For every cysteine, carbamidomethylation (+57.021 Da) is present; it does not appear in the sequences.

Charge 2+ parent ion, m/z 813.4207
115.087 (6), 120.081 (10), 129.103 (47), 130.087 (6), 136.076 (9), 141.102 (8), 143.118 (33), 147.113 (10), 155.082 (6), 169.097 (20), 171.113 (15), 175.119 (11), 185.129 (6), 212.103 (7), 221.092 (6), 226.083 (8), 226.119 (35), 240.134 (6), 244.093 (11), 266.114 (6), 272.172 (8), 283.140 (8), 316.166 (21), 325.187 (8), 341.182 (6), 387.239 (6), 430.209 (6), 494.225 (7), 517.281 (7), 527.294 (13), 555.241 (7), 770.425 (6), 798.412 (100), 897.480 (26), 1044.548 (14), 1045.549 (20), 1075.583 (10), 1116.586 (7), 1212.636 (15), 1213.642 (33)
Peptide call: GIENPAFVPSSPGTPR
Assignment confidence: high
Alternatives: none found
Share of listed intensity explained: 58% | From protein: Solute carrier organic anion transporter family member 4C1 (Slco4c1, Q8BGD4) | Protein positions: 6-21 | Organism: Mus musculus | Observed mass: 1624.827 Da | Residues the ladder does not order: G1-I2, E3-N4, P5-A6, P9-S11, P12-T14
Annotation: 175.119 y1, 272.172 y2, 527.294 y5, 798.412 y8, 897.480 y9, 1044.548 y10, 1212.636 y12, 171.113 b2, 494.225 b5-NH3, 143.118 a2, 141.102 internal-PA-CO, 155.082 internal-PG, 169.097 internal-PA, 212.103 internal-NP, 226.083 internal-EN-H2O, 244.093 internal-EN, 283.140 internal-NPA, 316.166 internal-PAF, 430.209 internal-NPAF, 120.081 immonium F

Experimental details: In terms of species, the sample is from Mus musculus. Sample conditions: strain: C57BL/6J; material: isolated lung alveolar type 2 cells; genotype: Sftpc I73T knock-in (I73T/CreERT). Proteins were digested with trypsin. Instrument: Q Exactive HF (fragmentation by HCD).